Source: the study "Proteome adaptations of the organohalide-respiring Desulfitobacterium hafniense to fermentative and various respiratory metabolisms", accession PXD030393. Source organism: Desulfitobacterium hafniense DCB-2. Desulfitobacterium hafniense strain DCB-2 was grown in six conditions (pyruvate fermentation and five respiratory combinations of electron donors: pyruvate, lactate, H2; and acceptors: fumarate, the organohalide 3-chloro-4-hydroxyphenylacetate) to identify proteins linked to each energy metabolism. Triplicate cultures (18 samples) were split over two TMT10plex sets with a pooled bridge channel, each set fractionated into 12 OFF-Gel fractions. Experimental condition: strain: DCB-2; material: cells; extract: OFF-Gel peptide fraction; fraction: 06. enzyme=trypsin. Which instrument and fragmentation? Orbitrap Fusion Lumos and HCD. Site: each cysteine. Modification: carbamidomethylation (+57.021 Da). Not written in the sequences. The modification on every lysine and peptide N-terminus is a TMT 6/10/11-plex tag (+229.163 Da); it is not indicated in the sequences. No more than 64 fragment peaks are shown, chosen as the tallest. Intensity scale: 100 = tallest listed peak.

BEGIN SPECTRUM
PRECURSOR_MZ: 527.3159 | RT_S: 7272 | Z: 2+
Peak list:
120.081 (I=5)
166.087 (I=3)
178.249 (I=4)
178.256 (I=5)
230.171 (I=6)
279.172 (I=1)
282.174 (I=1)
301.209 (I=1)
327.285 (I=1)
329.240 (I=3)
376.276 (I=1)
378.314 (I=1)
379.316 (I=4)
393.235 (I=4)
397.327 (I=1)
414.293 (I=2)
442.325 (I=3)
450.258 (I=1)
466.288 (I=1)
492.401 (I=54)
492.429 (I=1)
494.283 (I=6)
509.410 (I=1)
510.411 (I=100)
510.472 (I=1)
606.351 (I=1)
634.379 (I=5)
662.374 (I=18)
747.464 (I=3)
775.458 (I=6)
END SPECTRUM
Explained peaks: 166.087 = y1, 279.172 = y2, 393.235 = b1, 494.283 = b2, 662.374 = b4, 775.458 = b5, 466.288 = a2, 634.379 = a4, 747.464 = a5, 120.081 = imm(F), 230.171 = tag ion
Proposed sequence: YTPALLF (very strong, 98%)
Modified residues: only the fixed ones
Molecular formula: C50[13C]4H81N8[15N]O12
Calculated monoisotopic mass: 1052.6109 Da
Intensity explained: 24%
Cleavages seen: 5 of 6
Organism: Desulfitobacterium hafniense
Residues whose order the peaks leave open: P3-A4